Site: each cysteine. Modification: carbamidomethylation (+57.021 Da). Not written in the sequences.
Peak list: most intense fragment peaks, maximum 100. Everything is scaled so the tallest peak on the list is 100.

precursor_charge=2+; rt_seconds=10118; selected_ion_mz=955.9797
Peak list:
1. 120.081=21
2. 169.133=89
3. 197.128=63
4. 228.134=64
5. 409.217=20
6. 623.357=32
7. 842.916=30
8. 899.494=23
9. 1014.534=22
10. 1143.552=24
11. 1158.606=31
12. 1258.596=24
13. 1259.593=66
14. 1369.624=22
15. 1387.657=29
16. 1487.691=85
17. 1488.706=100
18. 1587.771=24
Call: LNPVTQDEDLYTIFSR, very strong
Modified residues: none
Theoretical neutral mass: 1909.9422 Da
Bonds covered: 8 of 15
Labelled peaks: 409.217: y3+; 623.357: y5+; 899.494: y7+; 1014.534: y8+; 1143.552: y9+; 1258.596: y10+; 1487.691: y12+; 228.134: b2+; 1369.624: y11-NH3+; 169.133: int. PV-CO; 197.128: int. PV; 120.081: F immonium; 1488.706: y12+ 13C

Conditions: enzyme=trypsin. Instrument | Q Exactive.